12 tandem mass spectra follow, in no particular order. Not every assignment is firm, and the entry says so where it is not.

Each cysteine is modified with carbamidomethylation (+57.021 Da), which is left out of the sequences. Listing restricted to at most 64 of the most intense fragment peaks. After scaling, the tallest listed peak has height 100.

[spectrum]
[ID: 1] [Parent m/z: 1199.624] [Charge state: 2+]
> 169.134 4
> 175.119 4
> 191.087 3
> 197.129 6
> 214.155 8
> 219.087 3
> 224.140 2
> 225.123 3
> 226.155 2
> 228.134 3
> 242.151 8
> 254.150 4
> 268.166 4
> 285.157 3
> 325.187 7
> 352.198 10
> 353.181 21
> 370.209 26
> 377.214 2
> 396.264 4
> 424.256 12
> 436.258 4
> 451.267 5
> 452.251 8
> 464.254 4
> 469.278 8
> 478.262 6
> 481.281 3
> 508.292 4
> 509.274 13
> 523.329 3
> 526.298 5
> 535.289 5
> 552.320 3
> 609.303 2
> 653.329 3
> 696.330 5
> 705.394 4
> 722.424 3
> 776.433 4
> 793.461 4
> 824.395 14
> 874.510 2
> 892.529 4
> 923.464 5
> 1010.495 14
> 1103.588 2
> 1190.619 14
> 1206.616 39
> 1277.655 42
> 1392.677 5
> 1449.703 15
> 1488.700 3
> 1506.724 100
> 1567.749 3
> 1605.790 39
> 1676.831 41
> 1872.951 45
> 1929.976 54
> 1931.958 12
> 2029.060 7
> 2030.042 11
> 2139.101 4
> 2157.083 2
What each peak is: [(1506.724, "y(15)"), (1929.976, "y(20)"), (1872.951, "y(19)"), (1277.655, "y(12)"), (1676.831, "y(17)"), (1605.790, "y(16)"), (1206.616, "y(11)"), (370.209, "b(3)"), (353.181, "b(3)-NH3"), (1449.703, "y(14)"), (824.395, "y(7)"), (1010.495, "y(9)"), (1190.619, "precursor-H2O(2+)"), (509.274, "b(5)-NH3"), (424.256, "internal PVAVG"), (352.198, "b(3)-H2O"), (452.251, "b(4)-NH3"), (242.151, "b(2)"), (214.155, "a(2)"), (469.278, "b(4)"), (325.187, "internal GPVA"), (197.129, "internal PV"), (478.262, "y(4)"), (1392.677, "y(13)"), (451.267, "b(4)-H2O"), (696.330, "y(6)"), (923.464, "y(8)"), (526.298, "b(5)"), (2139.101, "y(22)-H2O"), (793.461, "b(8)"), (169.134, "internal PV-CO"), (254.150, "internal VGP"), (175.119, "y(1)"), (892.529, "b(9)"), (268.166, "internal PVA"), (705.394, "b(7)-NH3"), (776.433, "b(8)-NH3"), (508.292, "b(5)-H2O"), (285.157, "internal QVG"), (228.134, "internal QV"), (481.281, "internal PVAVGG"), (722.424, "b(7)"), (1488.700, "y(15)-H2O"), (225.123, "b(2)-NH3"), (609.303, "y(5)"), (224.140, "b(2)-H2O"), (2157.083, "y(22)"), (874.510, "b(9)-H2O"), (377.214, "y(3)"), (1103.588, "b(12)-H2O")]
Assignment: QIQVGPVAVGGDAPVSVQSMTTTR, 99%
Modified residues: none
Calculated mass: 2397.2322 Da
Backbone bonds with an ion: 19 of 23
Protein: 4-hydroxy-3-methylbut-2-en-1-yl diphosphate synthase (flavodoxin) (ispG2, A0ABY3YYD4)
Position in protein: 23-46
Organism: Streptomyces rimosus
Order taken from the database: Q1-I2, P6-V7, P14-V15

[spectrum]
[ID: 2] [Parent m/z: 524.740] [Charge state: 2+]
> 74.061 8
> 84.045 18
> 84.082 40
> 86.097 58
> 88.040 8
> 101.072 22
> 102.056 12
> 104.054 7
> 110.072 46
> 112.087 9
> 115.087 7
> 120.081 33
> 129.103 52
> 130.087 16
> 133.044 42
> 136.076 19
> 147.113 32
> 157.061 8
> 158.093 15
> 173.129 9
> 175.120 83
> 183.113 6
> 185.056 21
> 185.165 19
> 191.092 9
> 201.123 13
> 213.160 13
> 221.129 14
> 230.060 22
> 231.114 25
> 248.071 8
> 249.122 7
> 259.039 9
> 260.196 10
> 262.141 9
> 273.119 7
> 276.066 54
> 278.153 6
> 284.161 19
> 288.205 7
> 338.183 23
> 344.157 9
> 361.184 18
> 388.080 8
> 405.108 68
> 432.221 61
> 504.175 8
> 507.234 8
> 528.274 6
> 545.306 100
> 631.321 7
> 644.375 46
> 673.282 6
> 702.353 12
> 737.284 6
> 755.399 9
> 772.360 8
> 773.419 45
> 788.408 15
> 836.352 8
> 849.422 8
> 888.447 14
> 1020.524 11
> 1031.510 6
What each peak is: [(545.306, "y(5)"), (175.120, "y(1)"), (405.108, "b(3)"), (432.221, "y(4)"), (86.097, "L/I immonium"), (276.066, "b(2)"), (644.375, "y(6)"), (773.419, "y(7)"), (133.044, "a(1)"), (185.165, "internal VL-CO"), (84.045, "E-H2O immonium"), (361.184, "y(3)"), (158.093, "y(1)-NH3"), (888.447, "y(8)"), (213.160, "internal VL"), (102.056, "E immonium"), (112.087, "R-NH3 immonium"), (344.157, "y(3)-NH3"), (504.175, "b(4)"), (88.040, "D immonium"), (248.071, "a(2)"), (273.119, "y(2)-NH3"), (528.274, "y(5)-NH3")]
Assignment: CDEVLAADR, 99%
Modified residues: only the fixed ones
Calculated mass: 1047.4655 Da
Backbone bonds with an ion: 7 of 8
Protein: Trans-aconitate 2-methyltransferase (tam1, A0ABY3YT96)
Position in protein: 77-85
Organism: Streptomyces rimosus
Order taken from the database: A7-D8

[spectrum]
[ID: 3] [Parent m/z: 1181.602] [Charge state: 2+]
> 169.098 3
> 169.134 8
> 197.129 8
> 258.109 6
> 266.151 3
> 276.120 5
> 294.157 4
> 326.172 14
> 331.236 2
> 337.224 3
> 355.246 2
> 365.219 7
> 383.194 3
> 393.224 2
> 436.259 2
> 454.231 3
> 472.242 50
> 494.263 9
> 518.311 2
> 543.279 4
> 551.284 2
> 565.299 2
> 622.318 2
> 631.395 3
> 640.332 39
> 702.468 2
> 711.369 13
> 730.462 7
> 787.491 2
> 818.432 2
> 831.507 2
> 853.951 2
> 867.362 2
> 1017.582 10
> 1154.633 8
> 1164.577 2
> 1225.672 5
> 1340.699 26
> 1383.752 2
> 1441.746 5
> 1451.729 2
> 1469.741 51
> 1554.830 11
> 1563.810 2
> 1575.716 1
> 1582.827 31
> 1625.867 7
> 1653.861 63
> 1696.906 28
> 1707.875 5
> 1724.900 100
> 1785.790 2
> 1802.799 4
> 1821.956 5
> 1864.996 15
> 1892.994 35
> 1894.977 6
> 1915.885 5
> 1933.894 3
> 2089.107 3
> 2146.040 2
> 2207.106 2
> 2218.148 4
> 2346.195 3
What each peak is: [(1707.875, "y(17)-H2O"), (294.157, "b(3)"), (331.236, "y(3)"), (393.224, "b(4)"), (867.362, "b(8)")]
Assignment: GVHVEDDDLHGTDALGTSLVLAK, 60%

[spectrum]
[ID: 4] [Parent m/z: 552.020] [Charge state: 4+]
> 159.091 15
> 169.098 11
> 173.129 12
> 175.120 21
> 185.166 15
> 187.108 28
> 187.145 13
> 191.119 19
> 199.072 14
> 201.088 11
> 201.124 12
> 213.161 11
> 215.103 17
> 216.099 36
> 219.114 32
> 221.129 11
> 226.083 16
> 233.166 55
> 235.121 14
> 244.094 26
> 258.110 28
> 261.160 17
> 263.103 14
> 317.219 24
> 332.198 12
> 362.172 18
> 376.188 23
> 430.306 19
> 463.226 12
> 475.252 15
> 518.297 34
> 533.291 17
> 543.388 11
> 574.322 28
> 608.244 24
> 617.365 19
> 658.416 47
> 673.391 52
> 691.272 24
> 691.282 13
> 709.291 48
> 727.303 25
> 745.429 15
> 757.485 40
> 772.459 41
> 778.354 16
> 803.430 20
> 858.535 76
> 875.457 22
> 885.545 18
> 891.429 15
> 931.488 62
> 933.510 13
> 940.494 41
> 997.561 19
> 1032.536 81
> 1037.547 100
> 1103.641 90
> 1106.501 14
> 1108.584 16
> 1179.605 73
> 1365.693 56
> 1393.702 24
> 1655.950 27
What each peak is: [(1037.547, "y(8)"), (1365.693, "y(12)"), (709.291, "b(8)-H2O"), (940.494, "y(7)"), (258.110, "internal GAE"), (727.303, "b(8)"), (608.244, "b(7)-H2O"), (803.430, "y(6)"), (1108.584, "y(9)"), (778.354, "internal PHLDEW"), (159.091, "W immonium"), (263.103, "b(6)(2+)")]
Assignment: TGHGDGTTIGAEAPHLDEWIK, 90%
Modified residues: none
Calculated mass: 2204.0498 Da
Backbone bonds with an ion: 7 of 20
Protein: Polyketide biosynthesis zinc-dependent hydrolase BaeB (baeB, A0ABY3Z6X9)
Position in protein: 189-209
Organism: Streptomyces rimosus
Order taken from the database: T1-G6, G10-E12, L16-K21

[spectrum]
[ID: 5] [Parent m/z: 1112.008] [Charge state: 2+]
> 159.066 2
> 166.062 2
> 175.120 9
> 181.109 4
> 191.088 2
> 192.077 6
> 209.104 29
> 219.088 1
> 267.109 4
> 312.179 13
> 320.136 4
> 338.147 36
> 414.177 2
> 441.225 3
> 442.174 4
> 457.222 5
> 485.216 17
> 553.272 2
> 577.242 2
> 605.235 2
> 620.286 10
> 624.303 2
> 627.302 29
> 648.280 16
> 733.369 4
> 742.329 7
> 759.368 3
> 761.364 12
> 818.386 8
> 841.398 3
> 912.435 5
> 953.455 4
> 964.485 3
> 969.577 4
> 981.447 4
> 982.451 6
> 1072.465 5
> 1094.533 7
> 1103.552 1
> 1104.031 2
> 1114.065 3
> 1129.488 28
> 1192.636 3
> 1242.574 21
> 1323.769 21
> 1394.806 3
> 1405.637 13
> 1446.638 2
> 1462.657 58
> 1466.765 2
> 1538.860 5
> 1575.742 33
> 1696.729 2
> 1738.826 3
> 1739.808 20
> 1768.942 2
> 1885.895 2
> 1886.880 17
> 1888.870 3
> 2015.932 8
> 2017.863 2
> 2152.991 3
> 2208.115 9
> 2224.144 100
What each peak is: [(1462.657, "y(12)"), (338.147, "b(3)"), (1575.742, "y(13)"), (627.302, "y(4)"), (209.104, "b(2)"), (1129.488, "y(9)"), (1242.574, "y(10)"), (485.216, "b(4)"), (648.280, "b(5)"), (312.179, "y(2)"), (1405.637, "y(11)"), (761.364, "b(6)"), (620.286, "a(5)"), (175.120, "y(1)"), (818.386, "b(7)"), (742.329, "y(5)"), (1094.533, "b(9)"), (1072.465, "y(8)"), (912.435, "y(7)"), (457.222, "a(4)"), (181.109, "a(2)"), (953.455, "a(8)"), (981.447, "b(8)"), (733.369, "a(6)"), (320.136, "b(3)-H2O"), (267.109, "internal HE"), (841.398, "y(6)"), (441.225, "y(3)"), (577.242, "internal HEFY"), (414.177, "internal HEF")]
Assignment: AHEFYLGYLGCAVDWEHR, 99%
Modified residues: only the fixed ones
Calculated mass: 2222.0004 Da
Backbone bonds with an ion: 16 of 17
Protein: Bleomycin resistance protein (SRIMR7_07090, A0ABY3YVY0)
Position in protein: 21-38
Organism: Streptomyces rimosus
Order taken from the database: A1-H2

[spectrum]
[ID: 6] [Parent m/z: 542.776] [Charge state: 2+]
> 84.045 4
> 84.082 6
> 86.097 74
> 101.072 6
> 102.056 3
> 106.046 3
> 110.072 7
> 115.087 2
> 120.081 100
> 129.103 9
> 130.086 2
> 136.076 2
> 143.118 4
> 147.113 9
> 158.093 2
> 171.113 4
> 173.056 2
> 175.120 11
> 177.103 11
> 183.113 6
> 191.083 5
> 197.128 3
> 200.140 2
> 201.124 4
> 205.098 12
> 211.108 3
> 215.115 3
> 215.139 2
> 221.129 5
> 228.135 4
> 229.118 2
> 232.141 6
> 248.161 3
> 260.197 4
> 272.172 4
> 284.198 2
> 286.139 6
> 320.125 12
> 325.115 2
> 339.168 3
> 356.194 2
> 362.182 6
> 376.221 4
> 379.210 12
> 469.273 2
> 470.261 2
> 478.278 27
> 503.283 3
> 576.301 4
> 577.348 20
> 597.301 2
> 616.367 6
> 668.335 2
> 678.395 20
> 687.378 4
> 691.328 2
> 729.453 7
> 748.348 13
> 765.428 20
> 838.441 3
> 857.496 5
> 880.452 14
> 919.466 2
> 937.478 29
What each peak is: [(120.081, "F immonium"), (937.478, "y(9)"), (478.278, "y(4)"), (577.348, "y(5)"), (678.395, "y(6)"), (765.428, "y(7)"), (880.452, "y(8)"), (205.098, "b(2)"), (379.210, "y(3)"), (320.125, "b(3)"), (175.120, "y(1)"), (177.103, "a(2)"), (232.141, "y(2)"), (183.113, "internal TV-H2O"), (362.182, "y(3)-NH3"), (201.124, "internal TV"), (215.115, "y(2)-NH3"), (158.093, "y(1)-NH3"), (173.056, "internal GD"), (919.466, "y(9)-H2O")]
Assignment: FGDSTVVFGR, 99%
Modified residues: none
Calculated mass: 1083.5349 Da
Backbone bonds with an ion: 9 of 9
Protein: Flavin reductase like domain protein (SRIMR7_36405, A0ABY3ZCY3)
Position in protein: 140-149
Organism: Streptomyces rimosus
Order taken from the database: none

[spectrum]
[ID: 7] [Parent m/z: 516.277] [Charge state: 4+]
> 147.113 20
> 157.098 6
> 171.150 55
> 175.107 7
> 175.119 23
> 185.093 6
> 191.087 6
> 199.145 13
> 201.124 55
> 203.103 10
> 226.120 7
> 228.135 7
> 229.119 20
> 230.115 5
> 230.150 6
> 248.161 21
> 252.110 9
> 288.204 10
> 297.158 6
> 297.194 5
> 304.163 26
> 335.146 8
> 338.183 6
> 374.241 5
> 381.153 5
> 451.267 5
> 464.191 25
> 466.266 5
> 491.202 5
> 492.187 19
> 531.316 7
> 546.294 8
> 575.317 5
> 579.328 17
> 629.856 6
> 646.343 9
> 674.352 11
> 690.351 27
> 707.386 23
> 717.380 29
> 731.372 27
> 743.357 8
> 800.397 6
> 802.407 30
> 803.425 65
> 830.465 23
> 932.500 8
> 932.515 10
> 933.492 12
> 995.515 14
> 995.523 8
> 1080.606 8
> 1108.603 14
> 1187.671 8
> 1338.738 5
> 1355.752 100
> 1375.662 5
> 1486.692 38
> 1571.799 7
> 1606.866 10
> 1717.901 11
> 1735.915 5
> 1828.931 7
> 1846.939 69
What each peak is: [(1355.752, "y(13)"), (1846.939, "y(18)-NH3"), (201.124, "y(4)-NH3(2+)"), (171.150, "a(2)"), (248.161, "y(2)"), (147.113, "y(1)"), (199.145, "b(2)"), (1717.901, "y(17)-H2O"), (1606.866, "y(16)"), (252.110, "internal GGH"), (932.500, "y(18)(2+)"), (1187.671, "y(11)"), (230.150, "y(2)-H2O"), (629.856, "y(12)(2+)"), (1735.915, "y(17)"), (1338.738, "y(13)-NH3"), (381.153, "internal EGGH")]
Assignment: VVQEGGHPASGRPQLMGITK, 90%
Modified residues: none
Calculated mass: 2061.0789 Da
Backbone bonds with an ion: 8 of 19
Protein: DNA-directed RNA polymerase subunit beta' (rpoC, A0ABY3Z3N9)
Position in protein: 1176-1195
Organism: Streptomyces rimosus
Order taken from the database: G5-H7, S10-I18

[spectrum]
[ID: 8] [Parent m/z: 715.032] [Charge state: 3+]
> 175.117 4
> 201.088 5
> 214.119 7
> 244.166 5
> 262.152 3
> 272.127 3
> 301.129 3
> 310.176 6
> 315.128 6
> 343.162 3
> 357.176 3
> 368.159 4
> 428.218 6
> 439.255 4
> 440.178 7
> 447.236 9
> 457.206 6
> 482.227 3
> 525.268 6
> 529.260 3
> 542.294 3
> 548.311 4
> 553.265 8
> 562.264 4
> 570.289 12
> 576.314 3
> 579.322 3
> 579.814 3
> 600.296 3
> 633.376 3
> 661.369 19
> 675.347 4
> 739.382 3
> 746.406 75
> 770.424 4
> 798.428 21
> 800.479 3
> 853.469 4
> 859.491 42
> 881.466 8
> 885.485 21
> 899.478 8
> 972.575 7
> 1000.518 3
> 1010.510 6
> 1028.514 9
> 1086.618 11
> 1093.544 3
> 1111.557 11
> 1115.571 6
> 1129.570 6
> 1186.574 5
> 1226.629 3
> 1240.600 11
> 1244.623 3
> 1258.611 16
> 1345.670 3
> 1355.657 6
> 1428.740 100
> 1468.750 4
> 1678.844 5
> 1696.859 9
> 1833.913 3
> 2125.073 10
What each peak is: [(885.485, "y(7)"), (798.428, "b(6)"), (661.369, "b(5)"), (1258.611, "b(10)"), (1111.557, "b(9)-H2O"), (1240.600, "b(10)-H2O"), (1696.859, "b(14)"), (447.236, "y(3)"), (1028.514, "b(8)"), (881.466, "b(7)-H2O"), (899.478, "b(7)"), (1115.571, "y(9)"), (1010.510, "b(8)-H2O"), (1355.657, "b(11)"), (1129.570, "b(9)"), (310.176, "y(2)"), (1678.844, "b(14)-H2O"), (439.255, "internal PIID"), (675.347, "y(5)"), (1468.750, "b(12)"), (770.424, "y(6)-H2O"), (368.159, "internal HTE"), (562.264, "y(4)"), (1345.670, "y(11)"), (576.314, "internal PIIDH"), (739.382, "internal PIIDHY"), (1244.623, "y(10)"), (1833.913, "b(15)"), (1000.518, "a(8)"), (633.376, "a(5)")]
Assignment: RLEVYHTETEPIIDHYK, 99%
Modified residues: none
Calculated mass: 2142.0746 Da
Backbone bonds with an ion: 11 of 16
Protein: Adenylate kinase (adk, A0ABY3Z3L6)
Position in protein: 172-188
Organism: Streptomyces rimosus
Order taken from the database: R1-Y5, Y16-K17

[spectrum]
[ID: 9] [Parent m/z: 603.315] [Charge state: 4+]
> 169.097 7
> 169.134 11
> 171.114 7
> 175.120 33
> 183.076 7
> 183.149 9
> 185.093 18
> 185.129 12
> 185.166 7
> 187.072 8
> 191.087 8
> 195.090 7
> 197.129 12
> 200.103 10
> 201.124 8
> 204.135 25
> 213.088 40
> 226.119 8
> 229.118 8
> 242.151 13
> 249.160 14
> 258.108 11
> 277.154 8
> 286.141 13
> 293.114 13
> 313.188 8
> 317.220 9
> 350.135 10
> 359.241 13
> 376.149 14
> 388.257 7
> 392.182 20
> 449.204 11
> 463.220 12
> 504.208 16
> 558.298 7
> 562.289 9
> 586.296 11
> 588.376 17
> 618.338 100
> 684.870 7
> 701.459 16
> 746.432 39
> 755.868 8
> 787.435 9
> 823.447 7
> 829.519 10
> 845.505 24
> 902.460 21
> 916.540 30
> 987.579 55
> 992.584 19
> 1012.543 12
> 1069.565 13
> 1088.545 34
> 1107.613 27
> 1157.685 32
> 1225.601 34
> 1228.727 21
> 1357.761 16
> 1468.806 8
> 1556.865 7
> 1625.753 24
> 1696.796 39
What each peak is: [(618.338, "y(6)"), (987.579, "y(10)"), (746.432, "y(7)"), (175.120, "y(1)"), (1157.685, "y(12)"), (916.540, "y(9)"), (845.505, "y(8)"), (1228.727, "y(13)"), (392.182, "b(3)"), (1357.761, "y(14)"), (249.160, "a(2)"), (242.151, "internal AGI"), (286.141, "internal DAV"), (463.220, "b(4)"), (258.108, "internal EAG"), (449.204, "internal YDAV"), (350.135, "internal YDA"), (200.103, "internal GAA"), (562.289, "b(5)"), (1468.806, "y(15)-NH3"), (313.188, "internal AGIA"), (277.154, "b(2)"), (226.119, "internal PGA"), (1556.865, "y(16)")]
Assignment: IYDAVYEAQEAGIAAVKPGAAFR, 99%
Modified residues: none
Calculated mass: 2409.2329 Da
Backbone bonds with an ion: 14 of 22
Protein: Xaa-Pro aminopeptidase (pepPI, A0ABY3Z1R9)
Position in protein: 334-356
Organism: Streptomyces rimosus
Order taken from the database: I1-Y2, Y6-E7, A8-Q9, G12-I13, P18-F22

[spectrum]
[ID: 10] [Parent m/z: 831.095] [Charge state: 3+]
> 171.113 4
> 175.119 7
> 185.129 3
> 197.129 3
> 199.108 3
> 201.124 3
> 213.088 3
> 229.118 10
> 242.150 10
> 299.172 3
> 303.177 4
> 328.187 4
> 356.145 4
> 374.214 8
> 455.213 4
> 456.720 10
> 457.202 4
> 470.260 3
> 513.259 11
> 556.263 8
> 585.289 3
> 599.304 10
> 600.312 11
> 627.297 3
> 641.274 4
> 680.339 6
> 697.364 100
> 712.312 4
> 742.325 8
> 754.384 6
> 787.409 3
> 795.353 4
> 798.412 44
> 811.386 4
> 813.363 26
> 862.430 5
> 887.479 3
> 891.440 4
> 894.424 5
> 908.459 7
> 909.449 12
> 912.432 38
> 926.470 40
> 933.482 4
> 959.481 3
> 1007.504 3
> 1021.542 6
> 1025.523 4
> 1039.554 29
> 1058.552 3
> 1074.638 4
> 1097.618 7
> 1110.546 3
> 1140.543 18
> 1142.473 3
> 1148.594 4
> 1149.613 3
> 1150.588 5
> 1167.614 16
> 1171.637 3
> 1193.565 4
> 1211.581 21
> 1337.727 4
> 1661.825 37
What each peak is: [(697.364, "y(7)"), (798.412, "y(8)"), (926.470, "y(9)"), (912.432, "b(9)"), (1039.554, "y(10)"), (813.363, "b(8)"), (1211.581, "b(12)"), (1140.543, "b(11)"), (1167.614, "y(11)"), (909.449, "y(9)-NH3"), (600.312, "y(6)"), (599.304, "a(6)"), (229.118, "internal EV"), (242.150, "internal LQ"), (742.325, "b(7)"), (374.214, "y(4)"), (556.263, "b(5)"), (908.459, "y(9)-H2O"), (175.119, "y(1)"), (1021.542, "y(10)-H2O"), (680.339, "y(7)-NH3"), (1150.588, "y(11)-NH3"), (894.424, "b(9)-H2O"), (455.213, "internal PEEV"), (356.145, "internal PEE"), (795.353, "b(8)-H2O"), (1025.523, "b(10)"), (1193.565, "b(12)-H2O"), (328.187, "internal VLD"), (641.274, "internal PEEVAD"), (303.177, "y(3)"), (171.113, "a(2)"), (627.297, "b(6)"), (1149.613, "y(11)-H2O"), (199.108, "b(2)"), (1007.504, "b(10)-H2O"), (185.129, "internal AL"), (201.124, "internal EV-CO")]
Assignment: TPEEVADAVLDALQLQTPPEAGAR, 99%
Modified residues: none
Calculated mass: 2490.2602 Da
Backbone bonds with an ion: 18 of 23
Protein: Shikimate kinase (aroK, A0ABY3ZAC2)
Position in protein: 154-177
Organism: Streptomyces rimosus
Order taken from the database: T1-P2, E3-V5, P19-E20, G22-A23

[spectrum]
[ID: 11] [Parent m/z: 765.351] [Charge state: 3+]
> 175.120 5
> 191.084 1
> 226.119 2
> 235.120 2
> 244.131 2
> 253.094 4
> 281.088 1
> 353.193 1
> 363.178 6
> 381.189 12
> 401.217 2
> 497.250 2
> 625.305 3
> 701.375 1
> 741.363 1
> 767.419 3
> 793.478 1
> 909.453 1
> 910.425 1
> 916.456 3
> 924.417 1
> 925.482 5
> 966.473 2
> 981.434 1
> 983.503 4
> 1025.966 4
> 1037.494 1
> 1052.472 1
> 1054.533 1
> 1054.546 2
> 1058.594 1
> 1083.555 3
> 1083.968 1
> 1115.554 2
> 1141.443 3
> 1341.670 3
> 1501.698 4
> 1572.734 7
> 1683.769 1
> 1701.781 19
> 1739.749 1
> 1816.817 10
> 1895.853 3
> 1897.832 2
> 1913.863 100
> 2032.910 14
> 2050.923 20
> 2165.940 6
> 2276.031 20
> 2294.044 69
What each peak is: [(1913.863, "y(19)"), (2294.044, "precursor"), (2050.923, "y(20)"), (1701.781, "y(17)"), (2032.910, "y(20)-H2O"), (381.189, "b(3)"), (1816.817, "y(18)"), (1572.734, "y(16)"), (363.178, "b(3)-H2O"), (2165.940, "y(21)"), (175.120, "y(1)"), (253.094, "internal DH"), (1025.966, "y(20)(2+)"), (1501.698, "y(15)"), (983.503, "y(10)"), (1895.853, "y(19)-H2O"), (1141.443, "b(10)"), (1341.670, "y(14)"), (226.119, "b(2)-H2O"), (966.473, "y(10)-NH3"), (401.217, "y(3)"), (244.131, "b(2)"), (235.120, "internal HP"), (741.363, "y(7)-NH3"), (1683.769, "y(17)-H2O"), (353.193, "a(3)"), (701.375, "y(6)"), (1054.533, "y(11)"), (909.453, "y(9)-NH3")]
Assignment: KDHPDEACGMVAGPAGSGRPER, 99%
Modified residues: only the fixed ones
Calculated mass: 2293.0328 Da
Backbone bonds with an ion: 14 of 21
Protein: CysO-cysteine peptidase (mec, A0ABY3Z6X5)
Position in protein: 18-39
Organism: Streptomyces rimosus
Order taken from the database: G9-M10, G13-G16, S17-R19, P20-E21

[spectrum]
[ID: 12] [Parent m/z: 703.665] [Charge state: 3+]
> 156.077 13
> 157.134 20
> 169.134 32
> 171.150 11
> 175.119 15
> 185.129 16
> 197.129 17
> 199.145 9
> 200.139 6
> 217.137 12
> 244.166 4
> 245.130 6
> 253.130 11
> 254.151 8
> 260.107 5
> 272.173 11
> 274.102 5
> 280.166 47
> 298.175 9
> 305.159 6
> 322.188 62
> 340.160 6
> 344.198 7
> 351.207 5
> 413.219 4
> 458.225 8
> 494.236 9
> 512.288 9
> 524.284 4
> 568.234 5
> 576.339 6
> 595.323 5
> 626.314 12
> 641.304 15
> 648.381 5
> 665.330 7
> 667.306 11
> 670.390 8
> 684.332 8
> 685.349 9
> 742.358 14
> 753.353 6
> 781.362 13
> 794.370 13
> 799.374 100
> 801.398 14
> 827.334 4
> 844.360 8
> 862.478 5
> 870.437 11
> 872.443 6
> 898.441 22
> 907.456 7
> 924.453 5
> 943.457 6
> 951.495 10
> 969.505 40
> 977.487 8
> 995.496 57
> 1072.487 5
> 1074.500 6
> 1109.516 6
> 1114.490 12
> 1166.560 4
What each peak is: [(799.374, "y(7)"), (322.188, "y(2)"), (995.496, "y(9)"), (169.134, "internal PV-CO"), (898.441, "y(8)"), (157.134, "a(2)"), (197.129, "internal PV"), (185.129, "b(2)"), (641.304, "y(5)"), (175.119, "y(1)"), (742.358, "y(6)"), (781.362, "y(7)-H2O"), (1114.490, "b(11)"), (667.306, "b(7)-NH3"), (494.236, "y(4)"), (977.487, "y(9)-H2O"), (684.332, "b(7)"), (844.360, "b(8)"), (254.151, "internal PVG"), (305.159, "y(2)-NH3"), (568.234, "b(6)-NH3"), (260.107, "internal VC"), (827.334, "b(8)-NH3"), (1166.560, "y(11)")]
Assignment: ALGNDNVCVGNPVGTFGDFR, 99%
Modified residues: only the fixed ones
Calculated mass: 2107.9745 Da
Backbone bonds with an ion: 12 of 19
Protein: Oligopeptide-binding protein OppA (oppA2, A0ABY3YZP0)
Position in protein: 407-426
Organism: Streptomyces rimosus
Order taken from the database: A1-L2, G3-V7, G10-N11, G17-D18

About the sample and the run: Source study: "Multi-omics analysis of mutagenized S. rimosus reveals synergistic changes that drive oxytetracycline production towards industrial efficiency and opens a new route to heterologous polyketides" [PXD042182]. Organism: Streptomyces rimosus subsp. rimosus. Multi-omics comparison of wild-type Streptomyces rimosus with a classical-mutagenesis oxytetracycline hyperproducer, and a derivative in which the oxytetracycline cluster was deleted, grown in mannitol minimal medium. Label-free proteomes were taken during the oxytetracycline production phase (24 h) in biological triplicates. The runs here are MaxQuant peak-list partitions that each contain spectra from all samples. Proteins were proteolysed with trypsin. What were the spectra measured on? Q Exactive HF. The software merged each recognised isotope cluster into one peak at charge 1.